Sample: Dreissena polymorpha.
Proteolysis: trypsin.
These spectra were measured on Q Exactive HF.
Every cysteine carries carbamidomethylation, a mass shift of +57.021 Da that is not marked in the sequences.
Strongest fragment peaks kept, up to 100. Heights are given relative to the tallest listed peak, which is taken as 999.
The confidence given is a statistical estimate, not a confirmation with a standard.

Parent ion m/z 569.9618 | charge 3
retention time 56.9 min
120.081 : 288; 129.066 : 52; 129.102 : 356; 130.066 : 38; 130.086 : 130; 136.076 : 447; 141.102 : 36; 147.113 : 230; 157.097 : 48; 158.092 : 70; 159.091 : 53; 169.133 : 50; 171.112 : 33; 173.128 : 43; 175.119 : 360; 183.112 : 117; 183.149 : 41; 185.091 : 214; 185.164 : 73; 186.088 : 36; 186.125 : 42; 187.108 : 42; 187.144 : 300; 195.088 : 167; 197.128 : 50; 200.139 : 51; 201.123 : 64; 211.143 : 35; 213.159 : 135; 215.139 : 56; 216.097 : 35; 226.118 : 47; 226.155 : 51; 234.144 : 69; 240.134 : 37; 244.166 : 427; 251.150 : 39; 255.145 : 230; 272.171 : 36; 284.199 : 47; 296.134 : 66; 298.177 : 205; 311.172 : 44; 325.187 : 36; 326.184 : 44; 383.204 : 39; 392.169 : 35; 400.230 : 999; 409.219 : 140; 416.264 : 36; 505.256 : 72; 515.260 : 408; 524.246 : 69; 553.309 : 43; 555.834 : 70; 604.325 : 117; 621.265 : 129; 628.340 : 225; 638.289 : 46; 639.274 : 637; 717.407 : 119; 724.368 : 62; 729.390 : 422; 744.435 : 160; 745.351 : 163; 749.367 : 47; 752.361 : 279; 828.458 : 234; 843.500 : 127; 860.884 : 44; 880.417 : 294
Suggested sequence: HGTLN[Deamidated]DIQVTIDGPAR [confident, 98%]
Elemental formula: C72H118N22O26
Monoisotopic mass: 1706.8588 Da
Precursor mass error: +2.8 ppm
Explained intensity: 53%
Bond coverage: 12 of 15
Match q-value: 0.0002
Organism: Dreissena polymorpha
Explained peaks: 400.230 -> y4; 639.274 -> b6; 729.390 -> y7; 515.260 -> y5; 175.119 -> y1; 187.144 -> TL-CO internal; 880.417 -> b8; 752.361 -> b7; 828.458 -> y8; 628.340 -> y6; 195.088 -> b2; 409.219 -> b4; 621.265 -> b6-H2O; 183.112 -> VT-H2O internal; 158.092 -> y1-NH3; 524.246 -> b5; 296.134 -> b3; 201.123 -> VT internal; 724.368 -> a7; 215.139 -> TL internal; 197.128 -> TL-H2O internal; 226.118 -> GPA internal; 326.184 -> y3-NH3; 173.128 -> VT-CO internal; 383.204 -> y4-NH3